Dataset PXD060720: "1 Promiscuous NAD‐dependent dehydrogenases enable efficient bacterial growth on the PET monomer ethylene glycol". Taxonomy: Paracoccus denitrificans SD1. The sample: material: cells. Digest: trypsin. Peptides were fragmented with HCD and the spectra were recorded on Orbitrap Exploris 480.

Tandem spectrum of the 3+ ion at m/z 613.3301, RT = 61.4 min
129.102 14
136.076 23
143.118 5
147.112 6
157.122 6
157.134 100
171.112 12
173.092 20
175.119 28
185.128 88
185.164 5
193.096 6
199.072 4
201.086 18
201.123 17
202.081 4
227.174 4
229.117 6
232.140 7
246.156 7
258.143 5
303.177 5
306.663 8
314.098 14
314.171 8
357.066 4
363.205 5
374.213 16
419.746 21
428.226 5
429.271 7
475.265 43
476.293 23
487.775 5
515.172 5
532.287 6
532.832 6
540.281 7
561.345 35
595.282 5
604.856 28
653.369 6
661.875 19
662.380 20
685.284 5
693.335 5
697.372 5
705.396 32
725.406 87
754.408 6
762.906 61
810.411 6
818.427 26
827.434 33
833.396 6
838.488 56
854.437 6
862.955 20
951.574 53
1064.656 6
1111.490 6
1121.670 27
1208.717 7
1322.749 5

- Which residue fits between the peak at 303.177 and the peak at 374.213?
  Here the gap is 71.036, a match for alanine (A) with its residue mass of 71.037.

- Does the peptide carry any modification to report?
  Yes, as follows: deamidation on N4.

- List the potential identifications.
    LAEN(+0.98)SNSGLLILHTAAGR | 98%

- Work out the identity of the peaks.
  internal-GL-CO = 143.118, a2 = 157.134, internal-GL = 171.112, internal-TA = 173.092, y1 = 175.119, b2 = 185.128, internal-AE = 201.086, internal-SN = 202.081, internal-LL = 227.174, y2 = 232.140, internal-SGL = 258.143, y3 = 303.177, y6 2+ = 306.663, b3 = 314.171, y7 2+ = 363.205, y4 = 374.213, y8 2+ = 419.746, y5 = 475.265, y9 2+ = 476.293, y10 2+ = 532.832, y11 2+ = 561.345, y12 2+ = 604.856, y13-NH3 2+ = 653.369, y13 2+ = 661.875, y13 2+ isotope = 662.380, y14 2+ = 705.396, y7 = 725.406, y15-NH3 2+ = 754.408, y15 2+ = 762.906, y16-H2O 2+ = 818.427, y16 2+ = 827.434, y8 = 838.488, y17-NH3 2+ = 854.437, y17 2+ = 862.955, y9 = 951.574, y10 = 1064.656, y11 = 1121.670, y12 = 1208.717, y13 = 1322.749

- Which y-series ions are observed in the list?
  y1, y2, y3, y4, y5, y6, y7, y8, y9, y10, y11, y12, y13, y14, y15, y16 and y17.